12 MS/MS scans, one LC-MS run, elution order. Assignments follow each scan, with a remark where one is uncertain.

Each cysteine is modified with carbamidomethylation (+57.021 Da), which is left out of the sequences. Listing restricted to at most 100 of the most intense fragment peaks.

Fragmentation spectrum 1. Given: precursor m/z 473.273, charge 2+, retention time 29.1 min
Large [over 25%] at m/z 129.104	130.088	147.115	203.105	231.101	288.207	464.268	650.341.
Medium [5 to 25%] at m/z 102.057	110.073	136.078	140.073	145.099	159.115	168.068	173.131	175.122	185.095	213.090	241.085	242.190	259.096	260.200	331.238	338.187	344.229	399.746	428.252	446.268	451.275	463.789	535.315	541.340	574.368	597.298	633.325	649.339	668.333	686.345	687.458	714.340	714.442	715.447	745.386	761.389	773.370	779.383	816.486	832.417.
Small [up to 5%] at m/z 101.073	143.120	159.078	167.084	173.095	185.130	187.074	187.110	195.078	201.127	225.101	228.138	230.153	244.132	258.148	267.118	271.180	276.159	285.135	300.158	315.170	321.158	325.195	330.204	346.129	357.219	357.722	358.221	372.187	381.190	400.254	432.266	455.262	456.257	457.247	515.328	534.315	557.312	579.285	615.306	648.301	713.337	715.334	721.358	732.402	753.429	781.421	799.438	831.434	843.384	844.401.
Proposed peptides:
1) EEIKDAIK [highly likely]
Mods: none | Calculated monoisotopic mass: 944.5179 Da | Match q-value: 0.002
Assignments: 147.115 y1 | 260.200 y2 | 331.238 y3 | 446.268 y4 | 574.368 y5 | 344.229 y6^2+ | 816.486 y7 | 259.096 b2 | 615.306 b5 | 686.345 b6 | 799.438 b7 | 129.104 y1-H2O | 130.088 y1-NH3 | 242.190 y2-H2O | 428.252 y4-H2O | 399.746 y7-H2O^2+ | 241.085 b2-H2O | 597.298 b5-H2O | 668.333 b6-H2O | 781.421 b7-H2O | 102.057 a1 | 231.101 a2 | 464.268 precursor-H2O^2+ | 300.158 internal DAI | 315.170 internal KDA | 357.219 internal IKD

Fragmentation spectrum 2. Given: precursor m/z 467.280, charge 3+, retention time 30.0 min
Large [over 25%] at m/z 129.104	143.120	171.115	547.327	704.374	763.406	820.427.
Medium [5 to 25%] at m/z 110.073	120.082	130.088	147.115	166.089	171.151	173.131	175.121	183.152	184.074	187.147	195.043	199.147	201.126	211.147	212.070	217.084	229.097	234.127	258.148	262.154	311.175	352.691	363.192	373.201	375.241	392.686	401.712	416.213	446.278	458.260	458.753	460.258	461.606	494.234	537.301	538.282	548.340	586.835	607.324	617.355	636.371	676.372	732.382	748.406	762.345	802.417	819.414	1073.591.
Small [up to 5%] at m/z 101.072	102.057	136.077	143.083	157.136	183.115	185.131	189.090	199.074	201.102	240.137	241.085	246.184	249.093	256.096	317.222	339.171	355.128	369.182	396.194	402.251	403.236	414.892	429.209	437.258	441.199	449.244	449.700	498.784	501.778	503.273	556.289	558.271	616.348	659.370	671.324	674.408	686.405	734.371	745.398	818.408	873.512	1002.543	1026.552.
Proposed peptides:
1) KVVAETLRPMQK [highly likely]
Mods: none | Calculated monoisotopic mass: 1398.8017 Da | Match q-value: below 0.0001
Assignments: 147.115 y1 | 503.273 y4 | 659.370 y5 | 873.512 y7 | 437.258 y7^2+ | 1002.543 y8 | 501.778 y8^2+ | 1073.591 y9 | 537.301 y9^2+ | 586.835 y10^2+ | 636.371 y11^2+ | 129.104 y1-H2O | 130.088 y1-NH3 | 258.148 y2-NH3 | 211.147 b2-NH3 | 461.606 precursor-NH3^3+ | 101.072 immonium Q | 102.057 immonium E
Likely interfering peptide: IGSETALSR, charge 2, m/z 467.26; its peaks: 171.115 b2 | 175.121 y1 | 262.154 y2 | 375.241 y3 | 446.278 y4 | 547.327 y5 | 676.372 y6 | 763.406 y7 | 820.427 y8

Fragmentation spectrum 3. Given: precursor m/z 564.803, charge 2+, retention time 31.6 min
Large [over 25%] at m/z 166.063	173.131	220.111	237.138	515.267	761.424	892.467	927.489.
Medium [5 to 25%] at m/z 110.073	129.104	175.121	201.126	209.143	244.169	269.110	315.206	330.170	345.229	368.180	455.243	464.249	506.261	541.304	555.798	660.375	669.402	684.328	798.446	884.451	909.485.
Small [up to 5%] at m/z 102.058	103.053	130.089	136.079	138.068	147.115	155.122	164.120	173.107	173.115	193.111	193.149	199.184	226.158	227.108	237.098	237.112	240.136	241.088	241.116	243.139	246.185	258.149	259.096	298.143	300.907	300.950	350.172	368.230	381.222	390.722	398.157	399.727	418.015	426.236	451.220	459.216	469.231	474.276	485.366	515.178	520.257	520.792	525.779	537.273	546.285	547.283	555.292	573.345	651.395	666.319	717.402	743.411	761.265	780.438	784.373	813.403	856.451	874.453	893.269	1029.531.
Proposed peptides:
1) VHMTSVEVAR [almost certain]
Mods: none | Calculated monoisotopic mass: 1127.5757 Da | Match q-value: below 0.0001
Assignments: 175.121 y1 | 345.229 y3 | 474.276 y4 | 573.345 y5 | 660.375 y6 | 761.424 y7 | 892.467 y8 | 1029.531 y9 | 515.267 y9^2+ | 237.138 b2 | 368.180 b3 | 469.231 b4 | 784.373 b7 | 743.411 y7-H2O | 874.453 y8-H2O | 506.261 y9-H2O^2+ | 350.172 b3-H2O | 451.220 b4-H2O | 209.143 a2 | 555.798 precursor-H2O^2+ | 241.116 internal HM-CO | 269.110 internal HM | 102.058 immonium E | 110.073 immonium H

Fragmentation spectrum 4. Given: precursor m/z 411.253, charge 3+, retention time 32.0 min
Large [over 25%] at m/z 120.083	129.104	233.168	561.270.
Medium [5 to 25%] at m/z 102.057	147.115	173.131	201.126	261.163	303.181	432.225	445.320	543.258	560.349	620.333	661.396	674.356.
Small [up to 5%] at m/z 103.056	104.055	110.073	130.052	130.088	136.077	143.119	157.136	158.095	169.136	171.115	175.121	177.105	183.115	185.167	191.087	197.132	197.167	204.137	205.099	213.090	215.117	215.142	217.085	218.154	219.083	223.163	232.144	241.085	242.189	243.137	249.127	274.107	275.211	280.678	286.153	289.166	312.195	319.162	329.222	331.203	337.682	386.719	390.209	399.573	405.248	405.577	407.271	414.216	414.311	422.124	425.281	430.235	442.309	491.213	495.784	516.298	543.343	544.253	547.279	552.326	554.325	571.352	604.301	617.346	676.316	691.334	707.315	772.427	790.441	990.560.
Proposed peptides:
1) KISIETDGLKK [highly likely]
Mods: none | Calculated monoisotopic mass: 1230.7184 Da | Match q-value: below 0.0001
Assignments: 147.115 y1 | 275.211 y2 | 445.320 y4 | 223.163 y4^2+ | 560.349 y5 | 280.678 y5^2+ | 661.396 y6 | 331.203 y6^2+ | 790.441 y7 | 990.560 y9 | 495.784 y9^2+ | 552.326 y10^2+ | 242.189 b2 | 329.222 b3 | 442.309 b4 | 571.352 b5 | 129.104 y1-H2O | 130.088 y1-NH3 | 772.427 y7-H2O | 386.719 y7-H2O^2+ | 312.195 b3-NH3 | 425.281 b4-NH3 | 554.325 b5-NH3 | 414.216 b8-NH3^2+ | 414.311 a4 | 405.248 precursor-H2O^3+ | 405.577 precursor-NH3^3+ | 102.057 immonium E

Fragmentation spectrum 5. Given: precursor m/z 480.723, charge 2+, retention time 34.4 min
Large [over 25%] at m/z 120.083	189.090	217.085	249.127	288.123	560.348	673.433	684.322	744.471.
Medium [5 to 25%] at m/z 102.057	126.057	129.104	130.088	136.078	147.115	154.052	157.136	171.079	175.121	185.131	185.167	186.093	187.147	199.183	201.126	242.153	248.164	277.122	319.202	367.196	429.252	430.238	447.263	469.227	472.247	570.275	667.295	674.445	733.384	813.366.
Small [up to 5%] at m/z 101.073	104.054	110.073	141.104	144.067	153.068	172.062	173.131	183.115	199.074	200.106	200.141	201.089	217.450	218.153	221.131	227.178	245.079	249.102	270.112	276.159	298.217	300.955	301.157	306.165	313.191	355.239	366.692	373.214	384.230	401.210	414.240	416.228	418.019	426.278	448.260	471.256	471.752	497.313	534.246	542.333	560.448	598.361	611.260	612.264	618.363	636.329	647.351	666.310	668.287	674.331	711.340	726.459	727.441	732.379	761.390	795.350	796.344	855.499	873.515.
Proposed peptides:
1) FENTYMR [highly likely]
Mods: none | Calculated monoisotopic mass: 959.4171 Da | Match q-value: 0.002
Assignments: 175.121 y1 | 306.165 y2 | 469.227 y3 | 570.275 y4 | 684.322 y5 | 813.366 y6 | 277.122 b2 | 666.310 y5-H2O | 667.295 y5-NH3 | 795.350 y6-H2O | 796.344 y6-NH3 | 249.127 a2 | 102.057 immonium E | 104.054 immonium M | 120.083 immonium F | 136.078 immonium Y
Likely interfering peptide: SEAILQATK, charge 2, m/z 480.78; its peaks: 147.115 y1 | 217.085 b2 | 248.164 y2 | 288.123 b3 | 319.202 y3 | 401.210 b4 | 447.263 y4 | 560.348 y5 | 673.433 y6 | 744.471 y7 | 873.515 y8

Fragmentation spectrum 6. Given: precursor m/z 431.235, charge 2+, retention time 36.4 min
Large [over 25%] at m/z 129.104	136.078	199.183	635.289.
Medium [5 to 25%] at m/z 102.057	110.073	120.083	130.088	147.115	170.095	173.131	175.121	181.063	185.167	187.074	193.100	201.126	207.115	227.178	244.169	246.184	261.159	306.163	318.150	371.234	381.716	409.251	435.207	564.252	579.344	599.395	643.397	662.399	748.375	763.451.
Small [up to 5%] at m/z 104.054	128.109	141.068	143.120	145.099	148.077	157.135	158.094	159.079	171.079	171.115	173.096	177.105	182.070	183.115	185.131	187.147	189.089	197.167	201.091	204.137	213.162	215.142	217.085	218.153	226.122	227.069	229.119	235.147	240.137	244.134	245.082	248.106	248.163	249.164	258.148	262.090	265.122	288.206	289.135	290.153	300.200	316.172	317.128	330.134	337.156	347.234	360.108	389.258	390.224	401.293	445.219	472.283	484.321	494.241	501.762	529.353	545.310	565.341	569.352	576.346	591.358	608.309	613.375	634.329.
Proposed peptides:
1) LLAEEMR [highly likely]
Mods: none | Calculated monoisotopic mass: 860.4426 Da | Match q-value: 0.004
Assignments: 175.121 y1 | 306.163 y2 | 435.207 y3 | 564.252 y4 | 635.289 y5 | 318.150 y5^2+ | 748.375 y6 | 227.178 b2 | 158.094 y1-NH3 | 289.135 y2-NH3 | 409.251 b4-H2O | 199.183 a2 | 330.134 internal AEE | 102.057 immonium E | 104.054 immonium M
Likely interfering peptide: VTAMIVTK, charge 2, m/z 431.76; its peaks: 147.115 y1 | 201.126 b2 | 248.163 y2 | 347.234 y3 | 591.358 y5 | 662.399 y6 | 763.451 y7

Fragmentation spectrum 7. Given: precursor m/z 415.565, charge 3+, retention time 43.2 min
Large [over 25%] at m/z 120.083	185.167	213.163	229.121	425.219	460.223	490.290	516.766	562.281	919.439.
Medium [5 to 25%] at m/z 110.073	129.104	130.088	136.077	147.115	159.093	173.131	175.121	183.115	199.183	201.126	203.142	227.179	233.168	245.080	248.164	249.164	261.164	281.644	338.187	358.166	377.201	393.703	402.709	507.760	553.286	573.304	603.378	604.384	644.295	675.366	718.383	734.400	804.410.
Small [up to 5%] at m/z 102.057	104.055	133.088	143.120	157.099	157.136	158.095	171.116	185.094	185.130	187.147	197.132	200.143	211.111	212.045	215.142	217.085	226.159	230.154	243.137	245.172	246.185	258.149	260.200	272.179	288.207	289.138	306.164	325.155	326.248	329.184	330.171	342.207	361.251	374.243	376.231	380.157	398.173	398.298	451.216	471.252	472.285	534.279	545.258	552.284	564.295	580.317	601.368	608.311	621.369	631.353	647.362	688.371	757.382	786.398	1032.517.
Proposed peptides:
1) VILDELHSYR [almost certain]
Mods: none | Calculated monoisotopic mass: 1243.6561 Da | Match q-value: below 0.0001
Assignments: 175.121 y1 | 338.187 y2 | 425.219 y3 | 562.281 y4 | 281.644 y4^2+ | 675.366 y5 | 804.410 y6 | 402.709 y6^2+ | 919.439 y7 | 460.223 y7^2+ | 1032.517 y8 | 516.766 y8^2+ | 573.304 y9^2+ | 213.163 b2 | 326.248 b3 | 158.095 y1-NH3 | 545.258 y4-NH3 | 329.184 y5-H2O^2+ | 786.398 y6-H2O | 393.703 y6-H2O^2+ | 451.216 y7-H2O^2+ | 507.760 y8-H2O^2+ | 185.167 a2 | 199.183 internal IL-CO | 201.126 internal LD-CO | 215.142 internal EL-CO | 217.085 internal DE-CO | 227.179 internal IL | 229.121 internal LD | 243.137 internal EL | 245.080 internal DE | 342.207 internal ILD | 358.166 internal LDE | 471.252 internal ILDE | 102.057 immonium E | 110.073 immonium H | 136.077 immonium Y

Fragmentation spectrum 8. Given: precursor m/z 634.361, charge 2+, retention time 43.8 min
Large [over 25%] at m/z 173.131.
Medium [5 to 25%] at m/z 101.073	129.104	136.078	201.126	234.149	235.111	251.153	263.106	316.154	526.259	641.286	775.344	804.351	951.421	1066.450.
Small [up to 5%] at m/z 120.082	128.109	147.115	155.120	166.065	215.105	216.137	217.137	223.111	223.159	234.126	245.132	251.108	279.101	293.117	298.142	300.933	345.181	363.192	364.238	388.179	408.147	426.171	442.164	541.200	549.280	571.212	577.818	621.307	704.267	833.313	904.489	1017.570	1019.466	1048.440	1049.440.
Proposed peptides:
1) LHLEEATSVLR [highly likely]
Mods: none | Calculated monoisotopic mass: 1266.6932 Da | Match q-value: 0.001
Assignments: 904.489 y8 | 1017.570 y9 | 577.818 y10^2+ | 251.153 b2 | 364.238 b3 | 223.159 a2
Likely interfering peptide: TVDFYDYESK, charge 2, m/z 633.79; its peaks: 147.115 y1 | 201.126 b2 | 234.149 y2 | 316.154 b3 | 363.192 y3 | 526.259 y4 | 641.286 y5 | 804.351 y6 | 951.421 y7 | 1066.450 y8

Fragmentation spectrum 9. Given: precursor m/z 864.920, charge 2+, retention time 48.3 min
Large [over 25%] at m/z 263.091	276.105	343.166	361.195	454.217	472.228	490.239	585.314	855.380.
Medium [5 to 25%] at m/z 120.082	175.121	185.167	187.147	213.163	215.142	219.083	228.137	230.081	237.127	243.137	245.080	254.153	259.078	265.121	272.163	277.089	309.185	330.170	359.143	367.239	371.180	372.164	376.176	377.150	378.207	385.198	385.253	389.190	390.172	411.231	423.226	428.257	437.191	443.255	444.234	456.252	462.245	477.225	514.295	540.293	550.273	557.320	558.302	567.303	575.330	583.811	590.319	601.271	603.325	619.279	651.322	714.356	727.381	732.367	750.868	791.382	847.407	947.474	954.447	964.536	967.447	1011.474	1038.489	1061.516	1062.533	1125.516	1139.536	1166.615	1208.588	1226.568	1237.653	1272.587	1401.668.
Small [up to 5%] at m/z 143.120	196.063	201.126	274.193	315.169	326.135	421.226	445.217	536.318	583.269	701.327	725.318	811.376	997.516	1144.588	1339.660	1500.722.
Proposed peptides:
1) EM(+15.99)LISTALEDQYGDK [highly likely]
Mods: oxidation on M2 | Calculated monoisotopic mass: 1727.7924 Da | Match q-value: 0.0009
Assignments: 725.318 y6 | 967.447 y8 | 1038.489 y9 | 1139.536 y10 | 1226.568 y11 | 1339.660 y12 | 277.089 b2 | 390.172 b3 | 791.382 y14-H2O^2+ | 259.078 b2-H2O | 372.164 b3-H2O

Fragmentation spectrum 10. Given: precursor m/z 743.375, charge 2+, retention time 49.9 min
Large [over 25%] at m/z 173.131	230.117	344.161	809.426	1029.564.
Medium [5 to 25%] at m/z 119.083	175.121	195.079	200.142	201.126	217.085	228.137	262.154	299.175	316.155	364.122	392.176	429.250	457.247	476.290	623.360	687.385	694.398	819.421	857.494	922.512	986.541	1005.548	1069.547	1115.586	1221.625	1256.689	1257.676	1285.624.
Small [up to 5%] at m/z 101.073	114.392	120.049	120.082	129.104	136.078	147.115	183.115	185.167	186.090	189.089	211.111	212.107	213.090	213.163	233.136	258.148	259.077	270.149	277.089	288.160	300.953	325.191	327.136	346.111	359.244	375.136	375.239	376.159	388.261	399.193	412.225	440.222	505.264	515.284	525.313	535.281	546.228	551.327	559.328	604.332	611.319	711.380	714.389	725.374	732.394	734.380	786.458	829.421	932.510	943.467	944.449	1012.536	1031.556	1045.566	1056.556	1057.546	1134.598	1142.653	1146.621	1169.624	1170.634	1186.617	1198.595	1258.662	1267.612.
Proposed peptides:
1) TVSEM(+15.99)IDAFTISR [more likely than not]
2) TVSEM(+15.99)IDAFTLSR [less likely]
These differ only by I and L, which have the same mass.
Assignments (best match): 175.121 y1 | 262.154 y2 | 375.239 y3 | 476.290 y4 | 623.360 y5 | 694.398 y6 | 809.426 y7 | 922.512 y8 | 1069.547 y9 | 535.281 y9^2+ | 1198.595 y10 | 1285.624 y11 | 201.126 b2 | 288.160 b3 | 1005.548 y9-CH4SO | 1134.598 y10-CH4SO | 1221.625 y11-CH4SO | 1267.612 y11-H2O | 183.115 b2-H2O | 270.149 b3-H2O | 399.193 b4-H2O | 546.228 b5-H2O | 173.131 a2 | 711.380 precursor-CH4SO^2+ | 316.155 internal VSE | 346.111 internal SEM(+15.99)-H2O | 364.122 internal SEM(+15.99) | 376.159 internal M(+15.99)ID | 120.082 immonium F
Likely interfering peptide: TQNIPLSQVIGCR, charge 2, m/z 743.41; its peaks: 230.117 b2 | 344.161 b3 | 392.176 y3 | 457.247 b4 | 505.264 y4 | 604.332 y5 | 732.394 y6 | 819.421 y7 | 932.510 y8 | 1029.564 y9 | 1142.653 y10 | 1256.689 y11

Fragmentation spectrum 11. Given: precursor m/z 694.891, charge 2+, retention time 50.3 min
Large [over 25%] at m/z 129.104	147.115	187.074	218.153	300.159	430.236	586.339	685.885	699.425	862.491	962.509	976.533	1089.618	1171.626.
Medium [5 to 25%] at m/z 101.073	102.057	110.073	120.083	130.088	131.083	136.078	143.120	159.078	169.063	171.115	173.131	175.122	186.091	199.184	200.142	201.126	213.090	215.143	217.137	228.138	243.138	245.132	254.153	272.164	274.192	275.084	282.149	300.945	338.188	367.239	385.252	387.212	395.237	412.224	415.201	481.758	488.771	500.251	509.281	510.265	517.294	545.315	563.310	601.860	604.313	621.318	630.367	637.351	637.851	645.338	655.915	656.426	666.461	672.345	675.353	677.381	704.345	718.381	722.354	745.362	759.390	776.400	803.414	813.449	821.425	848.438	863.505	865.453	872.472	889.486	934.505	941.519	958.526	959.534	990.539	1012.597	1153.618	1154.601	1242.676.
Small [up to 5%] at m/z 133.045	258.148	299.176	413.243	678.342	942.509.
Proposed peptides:
1) EGLLNYLRPDAK [almost certain]
Mods: none | Calculated monoisotopic mass: 1387.7460 Da | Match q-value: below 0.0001
Assignments: 147.115 y1 | 218.153 y2 | 430.236 y4 | 586.339 y5 | 699.425 y6 | 862.491 y7 | 976.533 y8 | 488.771 y8^2+ | 1089.618 y9 | 545.315 y9^2+ | 601.860 y10^2+ | 630.367 y11^2+ | 187.074 b2 | 300.159 b3 | 413.243 b4 | 1171.626 b10 | 1242.676 b11 | 129.104 y1-H2O | 130.088 y1-NH3 | 200.142 y2-H2O | 201.126 y2-NH3 | 412.224 y4-H2O | 958.526 y8-H2O | 169.063 b2-H2O | 282.149 b3-H2O | 395.237 b4-H2O | 509.281 b5-H2O | 510.265 b5-NH3 | 672.345 b6-H2O | 942.509 b8-NH3 | 1153.618 b10-H2O | 1154.601 b10-NH3 | 102.057 a1 | 159.078 a2 | 272.164 a3 | 385.252 a4 | 685.885 precursor-H2O^2+ | 143.120 internal GL-CO | 171.115 internal GL | 213.090 internal PD | 228.138 internal LN | 136.078 immonium Y

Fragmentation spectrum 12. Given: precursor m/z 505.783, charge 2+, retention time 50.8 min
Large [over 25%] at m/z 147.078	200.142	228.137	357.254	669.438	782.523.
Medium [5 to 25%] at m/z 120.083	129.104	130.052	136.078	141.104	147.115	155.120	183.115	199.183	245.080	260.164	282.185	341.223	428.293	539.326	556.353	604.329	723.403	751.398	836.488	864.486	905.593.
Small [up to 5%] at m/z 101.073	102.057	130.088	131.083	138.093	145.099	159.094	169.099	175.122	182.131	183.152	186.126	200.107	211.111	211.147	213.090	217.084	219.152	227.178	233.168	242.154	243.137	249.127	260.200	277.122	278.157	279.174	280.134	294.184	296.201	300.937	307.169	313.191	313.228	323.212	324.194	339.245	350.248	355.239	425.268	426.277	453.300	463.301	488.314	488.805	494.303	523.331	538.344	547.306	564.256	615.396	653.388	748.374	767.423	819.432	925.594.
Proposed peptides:
1) RNYLGFIQ [about even]
Assignments: 147.078 y1 | 260.164 y2 | 547.306 b4 | 604.329 b5 | 751.398 b6 | 864.486 b7 | 130.052 y1-NH3 | 242.154 y2-H2O | 243.137 y2-NH3 | 723.403 a6 | 836.488 a7 | 101.073 immonium Q | 120.083 immonium F | 136.078 immonium Y
Likely interfering peptide: NLLLQAPLK, charge 2, m/z 505.33; its peaks: 147.115 y1 | 228.137 b2 | 260.200 y2 | 341.223 b3 | 357.254 y3 | 428.293 y4 | 556.353 y5 | 669.438 y6 | 782.523 y7

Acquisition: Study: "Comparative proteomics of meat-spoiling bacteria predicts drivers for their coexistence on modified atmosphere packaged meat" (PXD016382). Sample conditions: material: bacterial cells; medium: meat simulation medium; time: exponential growth phase. Digested with trypsin. Instrument and fragmentation method: Q Exactive HF-X, HCD.